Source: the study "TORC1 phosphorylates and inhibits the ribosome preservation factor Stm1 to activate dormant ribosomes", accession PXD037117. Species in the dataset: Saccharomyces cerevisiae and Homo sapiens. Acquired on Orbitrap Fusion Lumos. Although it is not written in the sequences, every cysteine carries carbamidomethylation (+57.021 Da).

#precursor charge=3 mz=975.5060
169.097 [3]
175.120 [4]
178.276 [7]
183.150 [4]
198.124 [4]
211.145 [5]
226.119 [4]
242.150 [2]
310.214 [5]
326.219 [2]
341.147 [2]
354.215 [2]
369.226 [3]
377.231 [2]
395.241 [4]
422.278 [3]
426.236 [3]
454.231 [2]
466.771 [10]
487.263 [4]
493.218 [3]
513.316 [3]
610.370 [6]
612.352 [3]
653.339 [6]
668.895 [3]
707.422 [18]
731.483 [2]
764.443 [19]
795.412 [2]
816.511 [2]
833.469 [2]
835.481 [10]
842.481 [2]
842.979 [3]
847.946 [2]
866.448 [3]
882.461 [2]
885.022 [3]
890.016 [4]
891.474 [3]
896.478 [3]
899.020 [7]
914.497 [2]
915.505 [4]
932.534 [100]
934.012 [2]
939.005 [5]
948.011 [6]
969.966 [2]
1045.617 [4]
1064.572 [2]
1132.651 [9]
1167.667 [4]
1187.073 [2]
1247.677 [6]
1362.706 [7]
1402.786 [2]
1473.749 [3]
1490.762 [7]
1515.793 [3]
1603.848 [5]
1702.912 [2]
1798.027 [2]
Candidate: KS(+79.97)KS(+79.97)PPKVPIVIQDDSLPAGPPPQIR (very high)
Modifications: phosphorylation on S2 and phosphorylation on S4; Formula: C125H212N34O42P2; Precursor mass error: -0.4 ppm
Explained peaks: 932.534 -> y9, 764.443 -> y7, 707.422 -> y6, 466.771 -> y9 2+, 835.481 -> y8, 1132.651 -> y11, 1362.706 -> y13, 1490.762 -> y14, 948.011 -> b17-H3PO4 2+, 1247.677 -> y12, 610.370 -> y5, 211.145 -> PI internal, 310.214 -> VPI internal, 1603.848 -> y15, 183.150 -> PI-CO internal, 198.124 -> b2-H3PO4, 915.505 -> y9-NH3, 1045.617 -> y10, 226.119 -> PQ internal, 175.120 -> y1, 1167.667 -> y22 2+, 668.895 -> b12-H3PO4 2+, 612.352 -> b11-H3PO4 2+, 493.218 -> b4-H3PO4, 513.316 -> y4, 891.474 -> b16-H3PO4 2+, 169.097 -> PA internal, 1473.749 -> y14-NH3, 422.278 -> PPKV internal, 354.215 -> y6 2+, 914.497 -> b8-H3PO4, 1702.912 -> y16, 242.150 -> IQ internal, 847.946 -> b15-H3PO4 2+, 326.219 -> b3-H3PO4